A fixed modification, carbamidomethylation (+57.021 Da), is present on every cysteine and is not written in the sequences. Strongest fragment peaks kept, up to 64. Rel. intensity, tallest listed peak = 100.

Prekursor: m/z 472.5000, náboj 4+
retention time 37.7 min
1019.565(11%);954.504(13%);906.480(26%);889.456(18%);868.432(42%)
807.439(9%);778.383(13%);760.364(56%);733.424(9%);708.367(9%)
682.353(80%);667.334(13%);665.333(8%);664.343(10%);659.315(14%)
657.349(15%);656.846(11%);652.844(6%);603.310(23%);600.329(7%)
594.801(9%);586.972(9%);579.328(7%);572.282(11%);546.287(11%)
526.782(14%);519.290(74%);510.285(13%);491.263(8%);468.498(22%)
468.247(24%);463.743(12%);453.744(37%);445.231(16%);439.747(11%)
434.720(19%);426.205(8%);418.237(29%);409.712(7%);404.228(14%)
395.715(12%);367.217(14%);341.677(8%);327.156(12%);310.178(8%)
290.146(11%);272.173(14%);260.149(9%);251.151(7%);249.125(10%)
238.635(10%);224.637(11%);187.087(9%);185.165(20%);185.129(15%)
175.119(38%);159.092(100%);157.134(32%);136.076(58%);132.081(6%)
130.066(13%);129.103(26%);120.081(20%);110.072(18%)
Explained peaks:
159.092	W immonium
682.353	y5+
519.290	y4+
136.076	Y immonium
868.432	y6+
175.119	y1+
453.744	b9++
157.134	internal-LA-CO
418.237	y3+
906.480	b9+
468.247	precursor-NH3++++
468.498	precursor-NH3++++ iso1
434.720	y6++
110.072	H immonium
889.456	b9-NH3+
445.231	b9-NH3++
185.129	internal-LA
526.782	y8++
510.285	b10++
1019.565	b10+
290.146	y2+
238.635	b4-NH3++
664.343	y5-H2O+
586.972	y15+++
260.149	y4++
665.333	b6+
491.263	y7++
341.677	y5++
426.205	y6-NH3++
251.151	internal-LH
409.712	b8-NH3++
Call: KNLHGDGLAIWYTKDR
Confidence: 90%
Other possibilities: none close
Modifications: none; Chemical formula: C85H131N25O24; Theoretical neutral mass: 1885.9799 Da; Explained intensity: 63%; Protein match: VIP36-like protein (LMAN2L, Q9H0V9); Taxon: Homo sapiens; Observed mass: 1885.971 Da

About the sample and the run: The sample under study is from Homo sapiens. Peptides were generated by digestion with trypsin. Fragmentation = HCD.